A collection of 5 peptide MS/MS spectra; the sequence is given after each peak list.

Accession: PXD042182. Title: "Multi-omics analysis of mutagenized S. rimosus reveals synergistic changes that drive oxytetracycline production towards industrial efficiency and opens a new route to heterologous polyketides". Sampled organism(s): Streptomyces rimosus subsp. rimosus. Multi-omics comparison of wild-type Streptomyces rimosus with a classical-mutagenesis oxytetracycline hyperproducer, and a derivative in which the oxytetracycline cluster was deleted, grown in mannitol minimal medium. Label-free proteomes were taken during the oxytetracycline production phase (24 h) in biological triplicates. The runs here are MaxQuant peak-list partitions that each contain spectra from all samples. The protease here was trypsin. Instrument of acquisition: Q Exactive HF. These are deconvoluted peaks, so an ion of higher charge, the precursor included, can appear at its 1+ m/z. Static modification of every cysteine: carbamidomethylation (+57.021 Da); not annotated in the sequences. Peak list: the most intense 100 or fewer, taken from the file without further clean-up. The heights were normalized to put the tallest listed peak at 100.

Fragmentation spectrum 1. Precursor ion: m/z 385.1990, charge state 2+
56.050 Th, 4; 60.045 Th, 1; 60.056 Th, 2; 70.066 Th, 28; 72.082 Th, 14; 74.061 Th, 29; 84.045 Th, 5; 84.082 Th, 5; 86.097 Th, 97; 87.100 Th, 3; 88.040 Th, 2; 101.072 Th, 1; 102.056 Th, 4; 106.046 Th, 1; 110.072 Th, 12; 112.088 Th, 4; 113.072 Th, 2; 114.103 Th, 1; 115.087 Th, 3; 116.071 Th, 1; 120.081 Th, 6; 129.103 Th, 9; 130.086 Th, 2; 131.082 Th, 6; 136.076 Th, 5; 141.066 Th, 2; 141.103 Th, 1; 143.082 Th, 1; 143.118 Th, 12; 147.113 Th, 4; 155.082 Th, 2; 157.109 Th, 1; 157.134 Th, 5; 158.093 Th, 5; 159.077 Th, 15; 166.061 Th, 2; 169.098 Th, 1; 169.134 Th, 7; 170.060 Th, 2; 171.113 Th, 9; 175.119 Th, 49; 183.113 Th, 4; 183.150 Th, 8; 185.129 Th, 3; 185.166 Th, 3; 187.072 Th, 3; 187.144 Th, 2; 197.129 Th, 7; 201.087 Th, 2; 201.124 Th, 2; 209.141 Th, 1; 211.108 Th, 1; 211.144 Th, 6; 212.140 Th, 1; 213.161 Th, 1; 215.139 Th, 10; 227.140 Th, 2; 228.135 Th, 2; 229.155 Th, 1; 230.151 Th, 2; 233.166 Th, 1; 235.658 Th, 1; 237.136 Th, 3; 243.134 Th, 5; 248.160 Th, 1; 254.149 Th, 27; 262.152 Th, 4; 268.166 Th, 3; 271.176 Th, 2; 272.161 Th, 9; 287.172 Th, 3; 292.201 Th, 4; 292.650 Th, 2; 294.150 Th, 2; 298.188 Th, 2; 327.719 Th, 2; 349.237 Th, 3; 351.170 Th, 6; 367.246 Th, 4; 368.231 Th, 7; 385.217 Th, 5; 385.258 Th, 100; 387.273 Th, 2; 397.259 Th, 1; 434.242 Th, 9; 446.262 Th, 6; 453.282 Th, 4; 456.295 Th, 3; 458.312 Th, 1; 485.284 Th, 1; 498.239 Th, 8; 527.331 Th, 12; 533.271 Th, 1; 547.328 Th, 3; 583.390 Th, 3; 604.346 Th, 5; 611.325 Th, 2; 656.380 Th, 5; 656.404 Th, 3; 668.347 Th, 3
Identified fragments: 147.113 is y1 +K | 294.150 is y2 +M(ox) | 351.170 is y3 +G | 498.239 is y4 +F | 611.325 is y5 +L | 668.347 is y6 +G | 159.077 is b2 +TG | 272.161 is b3 +L | 129.103 is y1-H2O | 130.086 is y1-NH3 | 230.151 is y2-CH4SO | 287.172 is y3-CH4SO | 434.242 is y4-CH4SO | 547.328 is y5-CH4SO | 604.346 is y6-CH4SO | 141.066 is b2-H2O | 254.149 is b3-H2O | 74.061 is a1 | 131.082 is a2 | 84.082 is imm K-NH3 | 86.097 is imm L/I | 120.081 is imm F | 87.100 is imm L/I M+1
Matches:
  TGLFGM(ox)K | 99%
Modified residues: oxidation on M6; Calculated mass: 768.3840 Da; Precursor mass error: -0.7 ppm; Precursor neutral mass: 768.383 Da

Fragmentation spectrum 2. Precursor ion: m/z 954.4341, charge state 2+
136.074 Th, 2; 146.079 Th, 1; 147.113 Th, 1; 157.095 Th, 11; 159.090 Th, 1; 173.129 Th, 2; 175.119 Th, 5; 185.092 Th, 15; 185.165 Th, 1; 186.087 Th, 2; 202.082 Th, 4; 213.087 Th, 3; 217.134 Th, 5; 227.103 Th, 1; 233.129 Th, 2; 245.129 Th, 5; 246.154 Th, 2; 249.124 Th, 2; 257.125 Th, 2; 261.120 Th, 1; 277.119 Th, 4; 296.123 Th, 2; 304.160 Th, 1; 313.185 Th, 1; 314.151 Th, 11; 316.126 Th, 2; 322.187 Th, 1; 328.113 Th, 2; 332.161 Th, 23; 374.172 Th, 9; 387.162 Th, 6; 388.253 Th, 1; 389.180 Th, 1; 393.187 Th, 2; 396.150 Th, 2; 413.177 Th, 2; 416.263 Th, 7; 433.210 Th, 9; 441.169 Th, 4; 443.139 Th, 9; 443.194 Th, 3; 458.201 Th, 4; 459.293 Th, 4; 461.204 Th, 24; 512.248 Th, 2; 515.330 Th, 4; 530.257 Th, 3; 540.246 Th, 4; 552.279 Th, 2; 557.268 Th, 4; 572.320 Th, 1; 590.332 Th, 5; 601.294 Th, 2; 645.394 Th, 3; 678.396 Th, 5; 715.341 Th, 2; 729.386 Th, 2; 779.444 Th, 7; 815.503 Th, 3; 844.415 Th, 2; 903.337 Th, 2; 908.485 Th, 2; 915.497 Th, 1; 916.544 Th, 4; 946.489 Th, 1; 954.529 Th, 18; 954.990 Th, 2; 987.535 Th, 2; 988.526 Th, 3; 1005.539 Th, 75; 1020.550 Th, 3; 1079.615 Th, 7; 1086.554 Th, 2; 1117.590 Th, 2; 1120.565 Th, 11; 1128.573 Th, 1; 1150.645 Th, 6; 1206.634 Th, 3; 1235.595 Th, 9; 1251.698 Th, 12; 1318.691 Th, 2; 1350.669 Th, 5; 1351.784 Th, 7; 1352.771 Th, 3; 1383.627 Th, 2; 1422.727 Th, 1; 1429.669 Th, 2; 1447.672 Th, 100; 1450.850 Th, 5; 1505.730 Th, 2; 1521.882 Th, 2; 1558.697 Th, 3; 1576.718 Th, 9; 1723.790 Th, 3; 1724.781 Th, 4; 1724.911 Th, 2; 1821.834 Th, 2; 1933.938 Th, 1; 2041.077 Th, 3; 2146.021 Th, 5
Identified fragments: 175.119 is y1 +R | 246.154 is y2 +A | 416.263 is y4 +GL | 515.330 is y5 +V | 678.396 is y6 +Y | 779.444 is y7 +T | 908.485 is y8 +E | 1005.539 is y9 +P | 1120.565 is y10 +D | 1235.595 is y11 +D | 1447.672 is y13 +PD | 1576.718 is y14 +E | 1723.790 is y15 +F | 185.092 is b2 +SP | 332.161 is b3 +F | 461.204 is b4 +E | 903.337 is b8 | 987.535 is y9-H2O | 552.279 is y10-NH3 2+ | 1429.669 is y13-H2O | 715.341 is y13-H2O 2+ | 1558.697 is y14-H2O | 314.151 is b3-H2O | 443.194 is b4-H2O | 540.246 is b5-H2O | 157.095 is a2 | 433.210 is a4 | 213.087 is internal-PD | 217.134 is internal-PF-CO | 227.103 is internal-EP | 245.129 is internal-PF | 249.124 is internal-FE-CO | 277.119 is internal-FE | 328.113 is internal-PDD | 374.172 is internal-PFE | 443.139 is internal-PDDD | 136.074 is imm Y | 1724.781 is y15 M+1
Matches:
  SPFEPDDDPETYVGLAR | 99%
Modified residues: none; Calculated mass: 1906.8585 Da; Precursor mass error: -2.5 ppm; Precursor neutral mass: 1906.854 Da

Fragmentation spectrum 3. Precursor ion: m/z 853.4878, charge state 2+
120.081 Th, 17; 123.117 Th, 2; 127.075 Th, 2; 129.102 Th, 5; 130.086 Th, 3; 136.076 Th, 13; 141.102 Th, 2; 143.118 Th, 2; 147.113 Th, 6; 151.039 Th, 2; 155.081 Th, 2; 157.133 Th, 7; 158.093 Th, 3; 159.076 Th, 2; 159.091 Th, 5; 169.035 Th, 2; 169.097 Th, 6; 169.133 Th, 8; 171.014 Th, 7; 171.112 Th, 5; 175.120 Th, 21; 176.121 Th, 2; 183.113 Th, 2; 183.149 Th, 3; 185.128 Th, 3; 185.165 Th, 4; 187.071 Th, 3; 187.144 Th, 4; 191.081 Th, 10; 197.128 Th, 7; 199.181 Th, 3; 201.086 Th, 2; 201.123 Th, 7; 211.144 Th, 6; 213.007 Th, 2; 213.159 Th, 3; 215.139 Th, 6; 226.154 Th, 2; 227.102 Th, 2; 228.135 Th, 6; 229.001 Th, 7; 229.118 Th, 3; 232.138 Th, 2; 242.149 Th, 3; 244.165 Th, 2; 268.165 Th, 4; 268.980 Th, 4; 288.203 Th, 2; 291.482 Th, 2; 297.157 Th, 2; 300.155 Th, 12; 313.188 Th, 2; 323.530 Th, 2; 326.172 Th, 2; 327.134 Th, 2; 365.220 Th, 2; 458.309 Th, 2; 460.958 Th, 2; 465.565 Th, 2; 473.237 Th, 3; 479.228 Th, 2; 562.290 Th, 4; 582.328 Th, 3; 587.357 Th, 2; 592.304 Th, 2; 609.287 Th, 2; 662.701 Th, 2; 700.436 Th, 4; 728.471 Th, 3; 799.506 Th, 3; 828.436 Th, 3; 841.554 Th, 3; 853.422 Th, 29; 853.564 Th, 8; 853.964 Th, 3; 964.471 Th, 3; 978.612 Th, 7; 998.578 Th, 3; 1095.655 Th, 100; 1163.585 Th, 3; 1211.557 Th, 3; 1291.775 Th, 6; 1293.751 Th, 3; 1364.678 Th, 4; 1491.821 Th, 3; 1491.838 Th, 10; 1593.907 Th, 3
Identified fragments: 175.120 is y1 +R | 288.203 is y2 +L | 458.309 is y4 +GL | 587.357 is y5 +E | 700.436 is y6 +L | 799.506 is y7 +V | 1095.655 is y10 +PAQ | 1291.775 is y12 +PV | 185.128 is b2 +IA | 300.155 is b3 +D | 158.093 is y1-NH3 | 592.304 is b7-H2O | 157.133 is a2 | 268.165 is internal-VPA | 297.157 is internal-PAQ | 365.220 is internal-PVPA | 176.121 is y1 M+1
Matches:
  IADGGPVPAQVLEGLLR with an M+1 precursor | 90%
Modified residues: none; Calculated mass: 1703.9570 Da; Precursor neutral mass: 1704.961 Da (M+1 peak)

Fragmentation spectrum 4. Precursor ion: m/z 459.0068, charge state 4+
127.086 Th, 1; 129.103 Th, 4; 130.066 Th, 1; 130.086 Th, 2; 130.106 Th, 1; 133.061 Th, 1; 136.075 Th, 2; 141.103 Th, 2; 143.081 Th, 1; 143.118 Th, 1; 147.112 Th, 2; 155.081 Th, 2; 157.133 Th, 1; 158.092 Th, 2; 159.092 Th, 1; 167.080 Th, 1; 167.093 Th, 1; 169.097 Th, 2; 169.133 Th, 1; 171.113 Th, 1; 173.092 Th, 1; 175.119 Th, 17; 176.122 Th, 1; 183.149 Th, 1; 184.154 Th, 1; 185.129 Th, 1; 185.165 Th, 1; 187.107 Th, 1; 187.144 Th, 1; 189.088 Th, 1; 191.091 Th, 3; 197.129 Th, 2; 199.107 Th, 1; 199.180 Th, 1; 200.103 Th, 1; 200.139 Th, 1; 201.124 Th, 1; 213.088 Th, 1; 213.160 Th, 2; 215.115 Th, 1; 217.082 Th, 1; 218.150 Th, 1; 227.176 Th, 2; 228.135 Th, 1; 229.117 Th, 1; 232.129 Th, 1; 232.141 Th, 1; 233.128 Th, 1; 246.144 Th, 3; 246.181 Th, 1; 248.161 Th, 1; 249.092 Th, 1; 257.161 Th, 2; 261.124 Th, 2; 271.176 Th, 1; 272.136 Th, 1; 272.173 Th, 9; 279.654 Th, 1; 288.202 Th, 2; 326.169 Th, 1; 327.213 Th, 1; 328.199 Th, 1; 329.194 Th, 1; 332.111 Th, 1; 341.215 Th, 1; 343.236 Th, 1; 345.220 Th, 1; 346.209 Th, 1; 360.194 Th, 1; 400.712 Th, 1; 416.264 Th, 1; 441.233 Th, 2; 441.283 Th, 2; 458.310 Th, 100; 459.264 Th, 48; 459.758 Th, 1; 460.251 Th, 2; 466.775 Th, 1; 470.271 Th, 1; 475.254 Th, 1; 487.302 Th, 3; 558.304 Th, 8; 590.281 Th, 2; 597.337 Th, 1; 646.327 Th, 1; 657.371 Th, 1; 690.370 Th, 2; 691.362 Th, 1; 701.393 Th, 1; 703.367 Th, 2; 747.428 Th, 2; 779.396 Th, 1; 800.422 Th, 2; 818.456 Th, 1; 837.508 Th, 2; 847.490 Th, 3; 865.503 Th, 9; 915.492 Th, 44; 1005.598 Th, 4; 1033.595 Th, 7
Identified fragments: 147.112 is y1 +K | 218.150 is y2 +A | 346.209 is y4 +AG | 475.254 is y5 +E | 590.281 is y6 +D | 703.367 is y7 +L | 800.422 is y8 +P | 400.712 is y8 2+ | 341.215 is b6 2+ | 865.503 is b8 +PS | 1033.595 is b10 +PA | 129.103 is y1-H2O | 130.086 is y1-NH3 | 200.139 is y2-H2O | 201.124 is y2-NH3 | 257.161 is y3-H2O | 328.199 is y4-H2O | 847.490 is b8-H2O | 837.508 is a8 | 1005.598 is a10 | 130.106 is y1-H2O M+1
Matches:
  SRRPLAPSPAPLDEAGAK | 99%
Modified residues: none; Calculated mass: 1831.9904 Da; Precursor mass error: +4.2 ppm; Precursor neutral mass: 1831.998 Da

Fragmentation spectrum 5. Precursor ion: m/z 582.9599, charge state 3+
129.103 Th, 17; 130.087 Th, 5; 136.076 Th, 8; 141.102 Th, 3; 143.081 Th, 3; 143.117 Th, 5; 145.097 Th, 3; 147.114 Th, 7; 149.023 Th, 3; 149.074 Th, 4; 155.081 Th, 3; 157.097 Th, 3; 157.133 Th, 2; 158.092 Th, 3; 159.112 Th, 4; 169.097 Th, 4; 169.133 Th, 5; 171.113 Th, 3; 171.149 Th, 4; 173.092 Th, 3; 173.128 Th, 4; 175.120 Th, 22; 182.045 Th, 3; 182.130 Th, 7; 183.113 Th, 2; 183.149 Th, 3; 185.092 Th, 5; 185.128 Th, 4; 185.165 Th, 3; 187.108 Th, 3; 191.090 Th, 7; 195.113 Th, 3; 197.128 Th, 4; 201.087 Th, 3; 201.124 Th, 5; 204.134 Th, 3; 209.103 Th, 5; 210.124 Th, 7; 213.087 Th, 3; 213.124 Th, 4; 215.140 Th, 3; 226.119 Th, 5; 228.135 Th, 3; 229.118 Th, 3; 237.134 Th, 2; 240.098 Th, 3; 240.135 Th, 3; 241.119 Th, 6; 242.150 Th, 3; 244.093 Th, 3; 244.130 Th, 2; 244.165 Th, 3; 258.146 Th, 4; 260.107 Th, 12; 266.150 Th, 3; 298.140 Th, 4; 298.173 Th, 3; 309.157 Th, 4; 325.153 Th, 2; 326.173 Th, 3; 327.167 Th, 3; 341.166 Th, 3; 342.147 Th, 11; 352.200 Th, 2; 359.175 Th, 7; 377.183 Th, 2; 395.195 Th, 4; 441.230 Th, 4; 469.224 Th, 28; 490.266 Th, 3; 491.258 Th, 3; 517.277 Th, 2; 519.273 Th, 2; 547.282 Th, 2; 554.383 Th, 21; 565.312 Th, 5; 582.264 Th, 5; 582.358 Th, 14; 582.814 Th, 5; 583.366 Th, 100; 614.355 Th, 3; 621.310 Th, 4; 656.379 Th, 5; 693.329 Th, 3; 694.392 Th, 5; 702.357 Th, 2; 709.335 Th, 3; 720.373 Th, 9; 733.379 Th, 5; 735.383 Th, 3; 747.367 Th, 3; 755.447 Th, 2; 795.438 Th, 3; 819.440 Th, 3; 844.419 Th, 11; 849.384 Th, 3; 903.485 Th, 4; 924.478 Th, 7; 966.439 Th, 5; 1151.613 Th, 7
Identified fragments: 175.120 is y1 +R | 195.113 is y3 2+ +VD | 490.266 is y4 +T | 747.367 is y6 +QE | 844.419 is y7 +P | 1151.613 is y10 +PPL | 693.329 is b7 | 158.092 is y1-NH3 | 519.273 is y9-NH3 2+
Matches:
  GSEQPPPPLPQETVDR | 90%
Modified residues: none; Calculated mass: 1745.8584 Da; Precursor mass error: -0.3 ppm; Precursor neutral mass: 1745.858 Da